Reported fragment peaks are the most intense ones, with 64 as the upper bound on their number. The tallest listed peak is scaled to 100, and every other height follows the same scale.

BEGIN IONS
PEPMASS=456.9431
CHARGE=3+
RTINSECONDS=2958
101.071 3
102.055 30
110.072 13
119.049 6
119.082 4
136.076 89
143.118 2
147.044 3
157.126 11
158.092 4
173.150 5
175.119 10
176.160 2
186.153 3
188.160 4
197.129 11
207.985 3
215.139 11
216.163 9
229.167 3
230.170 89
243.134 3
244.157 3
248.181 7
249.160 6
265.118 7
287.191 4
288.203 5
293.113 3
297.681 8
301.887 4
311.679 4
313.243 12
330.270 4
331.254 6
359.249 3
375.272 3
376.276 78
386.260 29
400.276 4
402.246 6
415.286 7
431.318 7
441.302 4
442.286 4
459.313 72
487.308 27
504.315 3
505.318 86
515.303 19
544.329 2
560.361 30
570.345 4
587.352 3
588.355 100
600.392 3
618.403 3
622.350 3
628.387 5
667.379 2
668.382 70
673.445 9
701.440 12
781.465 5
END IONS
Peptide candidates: {"TK[+229.1629]ELYEK[+229.1629]": "secure"}
Theoretical neutral mass: 1367.8066 Da; Explained intensity: 75%; Cleavages seen: 5 of 6; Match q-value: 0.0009; From protein: Titin (Ttn, A2ASS6); Protein positions: 33033-33039; Organism: Mus musculus
Fragment ions:
588.355: b3
230.170: whole tag
136.076: Imm-Y
505.318: y2
376.276: y1
459.313: b2
668.382: y3
560.361: a3
102.055: Imm-E
487.308: y2-H2O
701.440: b4
215.139: int EL-CO
673.445: a4
265.118: int YE-CO
431.318: a2
781.465: y4
441.302: b2-H2O
570.345: b3-H2O
442.286: b2-NH3
243.134: int EL
359.249: y1-NH3
244.157: y2-H2O++
600.392: int K[+229.1629]EL
293.113: int YE

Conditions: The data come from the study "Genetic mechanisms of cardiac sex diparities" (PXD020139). In terms of species, the sample is from Mus musculus. The sample: material: heart; mixed conditions: sexes and strains or genotypes in one TMT set; fraction: 3. Enzyme used for proteolysis: trypsin. Instrument used: Q Exactive HF. Fragmentation used: HCD.